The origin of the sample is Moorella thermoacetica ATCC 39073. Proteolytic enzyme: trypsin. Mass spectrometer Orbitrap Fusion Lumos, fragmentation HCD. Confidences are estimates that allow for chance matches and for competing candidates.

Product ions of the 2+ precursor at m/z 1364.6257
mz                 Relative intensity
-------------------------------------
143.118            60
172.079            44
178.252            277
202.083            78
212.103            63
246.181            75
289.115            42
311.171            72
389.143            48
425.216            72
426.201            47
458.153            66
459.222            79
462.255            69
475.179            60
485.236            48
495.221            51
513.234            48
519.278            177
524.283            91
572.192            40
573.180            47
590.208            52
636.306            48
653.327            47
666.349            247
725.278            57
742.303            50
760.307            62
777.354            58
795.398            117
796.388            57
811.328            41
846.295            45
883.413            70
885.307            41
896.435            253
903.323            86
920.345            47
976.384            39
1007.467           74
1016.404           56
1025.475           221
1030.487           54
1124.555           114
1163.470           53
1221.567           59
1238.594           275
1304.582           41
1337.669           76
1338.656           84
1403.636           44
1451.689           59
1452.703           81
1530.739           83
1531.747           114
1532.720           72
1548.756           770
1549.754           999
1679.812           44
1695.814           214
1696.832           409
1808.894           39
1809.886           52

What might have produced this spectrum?
GLSNSADDC[Carbamidomethyl]IFPNVNVETEFGSEVK (0.99)

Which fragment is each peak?
143.12 → a2+
202.08 → int. SN
212.10 → int. PN
246.18 → y2+
289.12 → int. SNS
311.17 → int. PNV
425.22 → int. PNVN
459.22 → b5+
462.26 → y4+
513.23 → b6-NH3+
519.28 → y5+
524.28 → int. PNVNV
653.33 → int. PNVNVE
666.35 → y6+
742.30 → b8-H2O+
760.31 → b8+
795.40 → y7+
896.44 → y8+
903.32 → b9-NH3+
920.35 → b9+
1007.47 → y9-H2O+
1016.40 → b10-NH3+
1025.48 → y9+
1124.56 → y10+
1163.47 → b11-NH3+
1221.57 → y11-NH3+
1238.59 → y11+
1337.67 → y12+
1451.69 → y13+
1452.70 → y13+ iso1
1530.74 → y14-H2O+
1531.75 → y14-NH3+
1548.76 → y14+
1549.75 → y14+ iso1
1695.81 → y15+
1808.89 → y16+
1809.89 → y16+ iso1